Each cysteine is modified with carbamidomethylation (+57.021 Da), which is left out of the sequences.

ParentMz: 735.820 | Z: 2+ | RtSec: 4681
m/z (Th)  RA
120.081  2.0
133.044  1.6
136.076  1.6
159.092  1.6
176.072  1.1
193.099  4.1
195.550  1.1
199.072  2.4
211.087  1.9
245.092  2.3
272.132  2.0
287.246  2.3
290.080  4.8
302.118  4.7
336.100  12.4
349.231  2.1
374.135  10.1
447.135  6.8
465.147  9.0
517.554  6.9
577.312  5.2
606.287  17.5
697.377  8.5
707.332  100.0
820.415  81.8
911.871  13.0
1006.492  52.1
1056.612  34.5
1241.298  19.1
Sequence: [Formyl]-FCEWITSTENR
Match probability: 0.90
Monoisotopic mass: 1469.6245 Da; Bond coverage: 6 of 10; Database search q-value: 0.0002; Protein: Photosystem II protein D1 (psbA, P07753); Position in protein: 17-27; Species: Chlamydomonas reinhardtii
Peak assignments:
* 120.081 = F immonium
* 133.044 = C(cam) immonium
* 159.092 = W immonium
* 176.072 = b1
* 272.132 = y2-NH3
* 290.080 = internal CE
* 336.100 = b2
* 447.135 = b3-H2O
* 465.147 = b3
* 606.287 = y5
* 707.332 = y6
* 820.415 = y7
* 1006.492 = y8

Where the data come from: The sample comes from Chlamydomonas reinhardtii. The sample was digested using trypsin. MS instrument: Q Exactive HF.